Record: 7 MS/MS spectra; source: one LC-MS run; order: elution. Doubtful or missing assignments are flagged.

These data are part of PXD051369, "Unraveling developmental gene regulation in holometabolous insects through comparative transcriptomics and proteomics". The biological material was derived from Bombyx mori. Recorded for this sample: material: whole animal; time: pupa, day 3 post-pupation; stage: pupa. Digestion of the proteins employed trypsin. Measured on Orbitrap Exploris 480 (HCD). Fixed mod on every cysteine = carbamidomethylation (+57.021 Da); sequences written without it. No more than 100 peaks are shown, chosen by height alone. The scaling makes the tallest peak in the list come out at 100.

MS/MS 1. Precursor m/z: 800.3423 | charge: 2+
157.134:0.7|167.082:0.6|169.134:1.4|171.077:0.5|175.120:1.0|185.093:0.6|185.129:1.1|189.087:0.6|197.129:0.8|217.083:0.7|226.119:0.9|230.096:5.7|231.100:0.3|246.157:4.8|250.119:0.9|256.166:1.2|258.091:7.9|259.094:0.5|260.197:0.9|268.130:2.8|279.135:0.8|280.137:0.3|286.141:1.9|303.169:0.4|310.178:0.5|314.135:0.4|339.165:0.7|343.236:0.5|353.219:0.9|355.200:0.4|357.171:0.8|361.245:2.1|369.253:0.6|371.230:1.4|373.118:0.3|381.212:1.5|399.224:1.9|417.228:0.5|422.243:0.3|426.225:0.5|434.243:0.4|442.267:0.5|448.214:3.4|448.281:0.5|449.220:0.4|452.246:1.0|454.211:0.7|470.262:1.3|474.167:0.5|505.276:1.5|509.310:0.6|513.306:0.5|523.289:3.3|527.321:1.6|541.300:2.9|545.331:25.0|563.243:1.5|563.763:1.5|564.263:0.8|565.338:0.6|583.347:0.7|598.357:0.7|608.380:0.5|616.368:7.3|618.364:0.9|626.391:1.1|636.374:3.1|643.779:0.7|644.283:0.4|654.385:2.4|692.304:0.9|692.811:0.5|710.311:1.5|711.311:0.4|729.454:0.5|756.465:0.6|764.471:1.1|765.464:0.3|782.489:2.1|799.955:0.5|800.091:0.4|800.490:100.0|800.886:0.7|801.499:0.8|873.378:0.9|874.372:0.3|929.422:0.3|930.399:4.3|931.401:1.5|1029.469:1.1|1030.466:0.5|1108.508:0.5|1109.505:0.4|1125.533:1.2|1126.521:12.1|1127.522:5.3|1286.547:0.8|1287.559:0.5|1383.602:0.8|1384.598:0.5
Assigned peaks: 175.120 y1 +R; 246.157 y2 +A; 448.214 y4 +SD; 563.243 y5 +N[Deamidated]; 710.311 y6 +F; 873.378 y7 +Y; 930.399 y8 +G; 1029.469 y9 +V; 1126.521 y10 +P; 563.763 y10^2; 1286.547 y11 +C; 643.779 y11^2; 1383.602 y12 +P; 692.304 y12^2; 217.083 b2 +TD; 314.135 b3 +P; 474.167 b4 +C; 1108.508 y10-H2O; 189.087 a2; 286.141 a3; 373.118 DPC internal; 454.211 PCPV internal; 449.220 y4 iso1; 564.263 y10^2 iso1; 644.283 y11^2 iso1; 692.811 y12^2 iso1; 711.311 y6 iso1; 931.401 y8 iso1; 1030.466 y9 iso1; 1109.505 y10-H2O iso1; 1127.522 y10 iso1; 1287.559 y11 iso1; 1384.598 y12 iso1
Peptide: TDPCPVGYFN[Deamidated]SDAR, very high, 99%
Error: +1.8 ppm

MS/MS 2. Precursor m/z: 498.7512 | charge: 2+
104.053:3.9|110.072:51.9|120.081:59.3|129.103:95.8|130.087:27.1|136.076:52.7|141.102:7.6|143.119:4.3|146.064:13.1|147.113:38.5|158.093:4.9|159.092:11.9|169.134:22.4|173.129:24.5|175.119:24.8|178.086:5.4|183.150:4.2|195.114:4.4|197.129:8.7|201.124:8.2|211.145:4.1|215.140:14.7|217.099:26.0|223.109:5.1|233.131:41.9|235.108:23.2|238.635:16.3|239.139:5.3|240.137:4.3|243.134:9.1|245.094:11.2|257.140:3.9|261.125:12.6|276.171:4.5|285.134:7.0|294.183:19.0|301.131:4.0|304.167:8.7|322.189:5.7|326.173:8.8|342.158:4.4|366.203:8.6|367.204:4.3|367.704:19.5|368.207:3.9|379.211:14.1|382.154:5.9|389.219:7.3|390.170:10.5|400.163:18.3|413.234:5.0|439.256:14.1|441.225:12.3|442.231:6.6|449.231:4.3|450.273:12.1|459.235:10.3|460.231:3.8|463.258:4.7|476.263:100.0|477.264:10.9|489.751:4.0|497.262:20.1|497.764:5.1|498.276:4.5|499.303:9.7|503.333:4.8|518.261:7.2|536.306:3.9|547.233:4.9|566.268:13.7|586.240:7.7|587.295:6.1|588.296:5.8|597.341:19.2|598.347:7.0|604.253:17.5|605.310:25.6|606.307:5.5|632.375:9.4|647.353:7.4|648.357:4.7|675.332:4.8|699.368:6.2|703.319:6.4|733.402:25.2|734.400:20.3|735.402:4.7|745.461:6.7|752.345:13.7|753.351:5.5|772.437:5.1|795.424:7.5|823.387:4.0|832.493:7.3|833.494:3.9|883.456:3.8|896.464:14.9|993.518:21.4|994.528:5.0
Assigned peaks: 147.113 y1 +K; 294.183 y2 +F; 450.273 y4 +GV; 597.341 y5 +F; 367.704 y6^2 +H; 449.231 y7^2 +Y; 400.163 b3 +[Acetyl]-GYH; 547.233 b4 +F; 604.253 b5 +G; 703.319 b6 +V; 129.103 y1-H2O; 130.087 y1-NH3; 276.171 y2-H2O; 245.094 b2-H2O; 382.154 b3-H2O; 586.240 b5-H2O; 235.108 a2; 675.332 a6; 489.751 p-H2O^2; 304.167 FGV internal; 342.158 HFG internal; 441.225 HFGV internal; 110.072 immonium H; 120.081 immonium F; 136.076 immonium Y; 368.207 y6^2 iso1; 442.231 HFGV internal iso1; 598.347 y5 iso1
Peptide: [Acetyl]-GYHFGVFK, moderate, 80%

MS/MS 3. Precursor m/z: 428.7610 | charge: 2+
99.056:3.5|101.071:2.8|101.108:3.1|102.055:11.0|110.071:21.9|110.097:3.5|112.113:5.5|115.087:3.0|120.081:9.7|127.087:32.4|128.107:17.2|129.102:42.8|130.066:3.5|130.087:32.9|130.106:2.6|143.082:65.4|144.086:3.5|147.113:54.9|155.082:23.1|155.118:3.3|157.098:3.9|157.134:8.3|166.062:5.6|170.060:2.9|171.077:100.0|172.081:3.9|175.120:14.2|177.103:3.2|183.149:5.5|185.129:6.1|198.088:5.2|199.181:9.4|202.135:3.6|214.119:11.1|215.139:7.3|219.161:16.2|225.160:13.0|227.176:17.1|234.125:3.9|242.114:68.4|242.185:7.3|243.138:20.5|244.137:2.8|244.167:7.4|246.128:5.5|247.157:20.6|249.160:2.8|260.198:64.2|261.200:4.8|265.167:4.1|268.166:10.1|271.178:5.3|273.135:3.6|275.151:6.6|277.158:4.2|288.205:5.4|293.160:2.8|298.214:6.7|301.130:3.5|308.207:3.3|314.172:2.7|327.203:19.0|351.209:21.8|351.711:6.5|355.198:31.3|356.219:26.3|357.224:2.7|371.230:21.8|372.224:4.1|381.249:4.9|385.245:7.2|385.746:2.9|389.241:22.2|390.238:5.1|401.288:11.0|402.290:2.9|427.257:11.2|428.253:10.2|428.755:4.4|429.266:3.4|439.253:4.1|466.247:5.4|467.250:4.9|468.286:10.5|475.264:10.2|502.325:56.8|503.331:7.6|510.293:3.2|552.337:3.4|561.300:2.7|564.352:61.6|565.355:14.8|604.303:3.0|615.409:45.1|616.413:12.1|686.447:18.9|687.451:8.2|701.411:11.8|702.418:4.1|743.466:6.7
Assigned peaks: 147.113 y1 +K; 260.198 y2 +L; 389.241 y3 +E; 502.325 y4 +I; 615.409 y5 +I; 308.207 y5^2; 686.447 y6 +A; 743.466 y7 +G; 171.077 b2 +[Delta:H(2)C(2)]-SG; 242.114 b3 +A; 355.198 b4 +I; 468.286 b5 +I; 129.102 y1-H2O; 130.087 y1-NH3; 242.185 y2-H2O; 371.230 y3-H2O; 143.082 a2; 214.119 a3; 327.203 a4; 157.134 AI-CO internal; 185.129 AI internal; 199.181 II-CO internal; 227.176 II internal; 298.214 AII internal; 356.219 IIE internal; 427.257 AIIE internal; 101.108 immonium K; 102.055 immonium E; 130.106 y1-H2O iso1; 144.086 a2 iso1; 172.081 b2 iso1; 261.200 y2 iso1; 357.224 IIE internal iso1; 503.331 y4 iso1; 616.413 y5 iso1; 687.451 y6 iso1
Peptide: [Delta:H(2)C(2)]-SGAIIELK, high, 85%
Error: +1.0 ppm

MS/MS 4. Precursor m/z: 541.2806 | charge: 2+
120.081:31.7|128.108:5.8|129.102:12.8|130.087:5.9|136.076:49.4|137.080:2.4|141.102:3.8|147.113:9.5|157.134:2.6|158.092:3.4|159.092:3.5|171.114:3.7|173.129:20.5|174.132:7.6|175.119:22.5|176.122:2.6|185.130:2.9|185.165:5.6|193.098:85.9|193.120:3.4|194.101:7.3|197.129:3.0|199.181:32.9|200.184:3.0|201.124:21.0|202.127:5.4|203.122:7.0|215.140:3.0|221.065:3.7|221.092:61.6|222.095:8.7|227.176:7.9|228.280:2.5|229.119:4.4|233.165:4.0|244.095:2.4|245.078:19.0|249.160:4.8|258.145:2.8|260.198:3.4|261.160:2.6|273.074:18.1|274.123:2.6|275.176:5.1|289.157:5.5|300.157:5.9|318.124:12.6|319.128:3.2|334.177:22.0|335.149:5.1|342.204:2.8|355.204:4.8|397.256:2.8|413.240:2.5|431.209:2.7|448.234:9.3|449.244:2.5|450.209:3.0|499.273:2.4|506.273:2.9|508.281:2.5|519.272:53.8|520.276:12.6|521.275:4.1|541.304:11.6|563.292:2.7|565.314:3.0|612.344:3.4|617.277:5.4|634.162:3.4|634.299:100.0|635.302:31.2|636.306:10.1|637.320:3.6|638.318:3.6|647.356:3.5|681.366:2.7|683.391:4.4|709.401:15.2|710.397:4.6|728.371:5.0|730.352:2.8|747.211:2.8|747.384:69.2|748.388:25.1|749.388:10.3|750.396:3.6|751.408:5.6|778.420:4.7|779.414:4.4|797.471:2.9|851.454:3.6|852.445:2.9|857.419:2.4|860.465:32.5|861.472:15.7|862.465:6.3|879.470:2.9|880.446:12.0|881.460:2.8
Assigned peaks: 175.119 y1 +R; 335.149 y2 +C; 448.234 y3 +L; 519.272 y4 +A; 634.299 y5 +D; 747.384 y6 +I; 860.465 y7 +L; 221.092 b2 +GY; 334.177 b3 +L; 158.092 y1-NH3; 318.124 y2-NH3; 431.209 y3-NH3; 617.277 y5-NH3; 730.352 y6-NH3; 193.098 a2; 157.134 AL-CO internal; 185.130 AL internal; 199.181 LI-CO internal; 201.124 ID-CO internal; 227.176 LI internal; 229.119 ID internal; 274.123 LC internal; 300.157 IDA internal; 342.204 LID internal; 413.240 LIDA internal; 136.076 immonium Y; 137.080 immonium Y iso1; 176.122 y1 iso1; 194.101 a2 iso1; 200.184 LI-CO internal iso1; 202.127 ID-CO internal iso1; 222.095 b2 iso1; 319.128 y2-NH3 iso1; 520.276 y4 iso1; 521.275 y4 iso2; 635.302 y5 iso1; 636.306 y5 iso2; 748.388 y6 iso1; 749.388 y6 iso2; 750.396 y6 iso3; 861.472 y7 iso1
Peptide: GYLIDALCR selected as M+1, very high, 99%

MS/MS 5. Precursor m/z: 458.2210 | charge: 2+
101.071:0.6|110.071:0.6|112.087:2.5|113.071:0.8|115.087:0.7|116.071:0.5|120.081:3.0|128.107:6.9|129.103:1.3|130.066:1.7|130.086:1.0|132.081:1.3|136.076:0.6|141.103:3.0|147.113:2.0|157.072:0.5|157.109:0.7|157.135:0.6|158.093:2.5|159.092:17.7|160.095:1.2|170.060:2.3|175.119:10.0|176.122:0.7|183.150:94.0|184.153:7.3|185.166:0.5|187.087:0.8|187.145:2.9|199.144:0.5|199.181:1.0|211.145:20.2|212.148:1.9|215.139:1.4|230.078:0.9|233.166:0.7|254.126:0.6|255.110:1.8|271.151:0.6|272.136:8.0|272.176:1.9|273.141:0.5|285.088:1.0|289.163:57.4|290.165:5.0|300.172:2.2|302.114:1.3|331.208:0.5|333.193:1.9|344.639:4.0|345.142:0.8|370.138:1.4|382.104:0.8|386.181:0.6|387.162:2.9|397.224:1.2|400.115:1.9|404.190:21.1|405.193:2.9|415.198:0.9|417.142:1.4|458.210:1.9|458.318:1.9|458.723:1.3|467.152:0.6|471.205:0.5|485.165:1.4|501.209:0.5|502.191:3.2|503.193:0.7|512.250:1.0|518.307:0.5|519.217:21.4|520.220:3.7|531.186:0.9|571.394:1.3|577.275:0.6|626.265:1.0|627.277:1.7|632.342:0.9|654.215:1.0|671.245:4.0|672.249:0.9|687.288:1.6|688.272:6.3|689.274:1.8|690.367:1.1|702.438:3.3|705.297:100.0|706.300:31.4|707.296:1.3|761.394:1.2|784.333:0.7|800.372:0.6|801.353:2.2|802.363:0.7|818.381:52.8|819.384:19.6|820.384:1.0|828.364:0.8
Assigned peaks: 175.119 y1 +R; 289.163 y2 +N; 404.190 y3 +D; 519.217 y4 +D; 705.297 y5 +W; 818.381 y6 +L; 211.145 b2 +PL; 397.224 b3 +W; 512.250 b4 +D; 627.277 b5 +D; 157.109 y1-H2O; 158.093 y1-NH3; 271.151 y2-H2O; 272.136 y2-NH3; 386.181 y3-H2O; 387.162 y3-NH3; 501.209 y4-H2O; 502.191 y4-NH3; 687.288 y5-H2O; 688.272 y5-NH3; 344.639 y5-NH3^2; 800.372 y6-H2O; 801.353 y6-NH3; 183.150 a2; 230.078 DN internal; 272.176 LW-CO internal; 300.172 LW internal; 302.114 WD internal; 415.198 LWD internal; 417.142 WDD internal; 531.186 WDDN internal; 112.087 immonium R-NH3; 159.092 immonium W; 160.095 immonium W iso1; 176.122 y1 iso1; 184.153 a2 iso1; 212.148 b2 iso1; 273.141 y2-NH3 iso1; 290.165 y2 iso1; 345.142 y5-NH3^2 iso1; 405.193 y3 iso1; 503.193 y4-NH3 iso1; 520.220 y4 iso1; 689.274 y5-NH3 iso1; 706.300 y5 iso1; 802.363 y6-NH3 iso1; 819.384 y6 iso1; 820.384 y6 iso2
Peptide: PLWDDNR, very high, 99%
Error: +3.1 ppm
Cleavage: one end was not made by the enzyme

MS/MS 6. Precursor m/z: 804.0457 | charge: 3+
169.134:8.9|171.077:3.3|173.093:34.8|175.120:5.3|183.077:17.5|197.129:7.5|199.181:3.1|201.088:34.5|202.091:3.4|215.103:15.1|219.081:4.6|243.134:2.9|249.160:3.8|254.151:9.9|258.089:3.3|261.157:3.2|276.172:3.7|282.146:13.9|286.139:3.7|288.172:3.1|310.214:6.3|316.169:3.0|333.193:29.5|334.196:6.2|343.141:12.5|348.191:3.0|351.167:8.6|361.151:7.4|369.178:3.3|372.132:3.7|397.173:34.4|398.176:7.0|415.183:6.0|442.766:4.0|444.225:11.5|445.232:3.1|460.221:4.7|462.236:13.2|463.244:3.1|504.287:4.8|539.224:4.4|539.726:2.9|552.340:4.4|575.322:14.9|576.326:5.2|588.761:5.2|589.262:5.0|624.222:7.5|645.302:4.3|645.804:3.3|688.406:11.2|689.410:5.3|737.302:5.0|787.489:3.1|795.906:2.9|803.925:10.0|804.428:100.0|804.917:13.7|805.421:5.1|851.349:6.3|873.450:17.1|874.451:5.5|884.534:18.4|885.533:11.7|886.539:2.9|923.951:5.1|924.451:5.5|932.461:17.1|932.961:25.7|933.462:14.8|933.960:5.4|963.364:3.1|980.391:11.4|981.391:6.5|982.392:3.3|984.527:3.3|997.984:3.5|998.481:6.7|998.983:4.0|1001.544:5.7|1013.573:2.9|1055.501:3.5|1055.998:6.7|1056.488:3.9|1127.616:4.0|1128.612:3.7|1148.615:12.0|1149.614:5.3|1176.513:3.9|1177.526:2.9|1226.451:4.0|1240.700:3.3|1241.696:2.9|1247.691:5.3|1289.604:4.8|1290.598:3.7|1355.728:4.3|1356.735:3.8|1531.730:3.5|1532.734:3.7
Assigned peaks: 333.193 y2 +WK; 462.236 y3 +E; 575.322 y4 +I; 688.406 y5 +I; 884.534 y7 +PV; 442.766 y7^2; 1013.573 y8 +E; 1127.616 y9 +N; 1240.700 y10 +L; 1355.728 y11 +D; 932.461 y15^2; 997.984 y16^2 +M; 1055.501 y17^2 +D; 201.088 b2 +EA; 415.183 b4 +VD; 316.169 y2-NH3; 444.225 y3-H2O; 923.951 y15-NH3^2; 183.077 b2-H2O; 282.146 b3-H2O; 397.173 b4-H2O; 173.093 a2; 169.134 PV-CO internal; 197.129 PV internal; 215.103 VD internal; 243.134 IE internal; 286.139 AVD internal; 310.214 PVI internal; 552.340 PVIIE internal; 624.222 PCNHD internal; 202.091 b2 iso1; 334.196 y2 iso1; 398.176 b4-H2O iso1; 445.232 y3-H2O iso1; 463.244 y3 iso1; 576.326 y4 iso1; 689.410 y5 iso1; 885.533 y7 iso1; 886.539 y7 iso2; 924.451 y15-NH3^2 iso1; 932.961 y15^2 iso1; 933.462 y15^2 iso2; 933.960 y15^2 iso3; 998.481 y16^2 iso1; 998.983 y16^2 iso2; 1055.998 y17^2 iso1; 1128.612 y9 iso1; 1241.696 y10 iso1; 1356.735 y11 iso1
Peptide: EAVDMPCNHDLNEPVIIEWK selected as M+1, high, 95%

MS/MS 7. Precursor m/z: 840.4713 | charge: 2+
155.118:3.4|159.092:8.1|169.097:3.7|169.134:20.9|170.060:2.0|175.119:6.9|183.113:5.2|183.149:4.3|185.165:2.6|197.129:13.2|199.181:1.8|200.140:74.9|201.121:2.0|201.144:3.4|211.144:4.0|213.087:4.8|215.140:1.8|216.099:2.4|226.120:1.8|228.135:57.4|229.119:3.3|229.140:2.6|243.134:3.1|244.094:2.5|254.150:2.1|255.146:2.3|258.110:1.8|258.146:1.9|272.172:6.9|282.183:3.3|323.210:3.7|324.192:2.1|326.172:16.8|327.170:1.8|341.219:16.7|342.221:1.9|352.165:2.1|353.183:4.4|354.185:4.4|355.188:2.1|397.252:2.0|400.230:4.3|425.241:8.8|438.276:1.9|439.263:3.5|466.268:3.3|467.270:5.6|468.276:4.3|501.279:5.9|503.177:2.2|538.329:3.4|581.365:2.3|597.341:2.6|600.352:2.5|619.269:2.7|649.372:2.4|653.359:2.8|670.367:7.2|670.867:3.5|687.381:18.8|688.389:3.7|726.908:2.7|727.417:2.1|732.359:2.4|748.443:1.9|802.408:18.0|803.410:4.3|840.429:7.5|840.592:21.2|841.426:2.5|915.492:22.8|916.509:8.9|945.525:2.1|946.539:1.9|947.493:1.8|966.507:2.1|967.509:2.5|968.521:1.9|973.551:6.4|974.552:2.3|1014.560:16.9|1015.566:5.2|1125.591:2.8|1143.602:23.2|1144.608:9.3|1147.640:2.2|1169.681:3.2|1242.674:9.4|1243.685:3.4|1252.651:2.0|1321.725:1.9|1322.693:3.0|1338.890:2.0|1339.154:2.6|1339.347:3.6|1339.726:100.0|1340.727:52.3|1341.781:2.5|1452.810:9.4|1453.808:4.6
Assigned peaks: 175.119 y1 +R; 272.172 y2 +P; 400.230 y4 +GA; 501.279 y5 +T; 600.352 y6 +V; 687.381 y7 +S; 802.408 y8 +N[Deamidated]; 915.492 y9 +L; 1014.560 y10 +V; 1143.602 y11 +E; 1242.674 y12 +V; 1339.726 y13 +P; 670.367 y13^2; 1452.810 y14 +L; 726.908 y14^2; 228.135 b2 +NI; 341.219 b3 +L; 438.276 b4 +P; 255.146 y2-NH3; 1125.591 y11-H2O; 1321.725 y13-H2O; 1322.693 y13-NH3; 323.210 b3-H2O; 324.192 b3-NH3; 200.140 a2; 169.097 AP internal; 169.134 PV-CO internal; 183.149 LP-CO internal; 197.129 PV internal; 211.144 LP internal; 226.120 GAP internal; 229.119 VE internal; 258.146 VTG internal; 326.172 PVE internal; 327.170 TGAP internal; 425.241 PVEV internal; 538.329 PVEVL internal; 201.144 a2 iso1; 229.140 b2 iso1; 342.221 b3 iso1; 670.867 y13^2 iso1; 688.389 y7 iso1; 803.410 y8 iso1; 1015.566 y10 iso1; 1144.608 y11 iso1; 1243.685 y12 iso1; 1340.727 y13 iso1; 1453.808 y14 iso1
Peptide: NILPVEVLN[Deamidated]SVTGAPR, very high, 99%
Error: +1.6 ppm
From protein: Protein sleepless (A0A8R1WQX7)